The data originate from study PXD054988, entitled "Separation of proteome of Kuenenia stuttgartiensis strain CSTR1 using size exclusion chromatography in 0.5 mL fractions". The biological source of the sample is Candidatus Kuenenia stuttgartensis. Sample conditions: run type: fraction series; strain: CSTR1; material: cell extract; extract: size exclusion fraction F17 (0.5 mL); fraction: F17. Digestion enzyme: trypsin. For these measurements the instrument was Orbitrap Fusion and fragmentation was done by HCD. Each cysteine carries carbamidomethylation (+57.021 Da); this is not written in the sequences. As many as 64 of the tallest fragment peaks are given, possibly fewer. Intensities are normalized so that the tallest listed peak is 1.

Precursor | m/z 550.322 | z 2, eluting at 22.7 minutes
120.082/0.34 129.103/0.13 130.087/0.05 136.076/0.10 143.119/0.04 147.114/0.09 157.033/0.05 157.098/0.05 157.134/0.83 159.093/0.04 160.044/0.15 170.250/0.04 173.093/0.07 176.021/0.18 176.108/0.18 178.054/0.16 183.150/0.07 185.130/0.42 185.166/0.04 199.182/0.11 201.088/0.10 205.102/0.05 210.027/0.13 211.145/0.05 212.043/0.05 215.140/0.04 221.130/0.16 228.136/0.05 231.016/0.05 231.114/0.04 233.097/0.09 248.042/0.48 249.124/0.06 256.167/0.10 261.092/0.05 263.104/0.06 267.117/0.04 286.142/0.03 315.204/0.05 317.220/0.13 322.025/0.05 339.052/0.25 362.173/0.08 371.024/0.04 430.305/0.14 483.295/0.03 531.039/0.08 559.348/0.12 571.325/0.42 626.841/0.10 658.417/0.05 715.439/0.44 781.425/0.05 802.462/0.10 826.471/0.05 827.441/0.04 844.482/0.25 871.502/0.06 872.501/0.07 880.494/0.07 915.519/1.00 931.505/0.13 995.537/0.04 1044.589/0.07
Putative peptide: AIAEGVEIGLK
Conf.: confident
PTMs: none
Theoretical neutral mass: 1098.6285 Da
Explained intensity: 47%
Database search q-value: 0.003
Neutral mass: 1098.629 Da
Termini: one end was not made by the enzyme
Residues whose order the peaks leave open: A1-I2, G9-L10
Explained peaks: 129.103 y1-H2O; 130.087 y1-NH3; 147.114 y1; 157.098 GV internal; 157.134 a2; 173.093 AE-CO internal; 185.130 b2; 201.088 AE internal; 256.167 b3; 286.142 EGV internal; 317.220 y3; 430.305 y4; 559.348 y5; 658.417 y6; 715.439 y7; 826.471 y8-H2O; 844.482 y8; 915.519 y9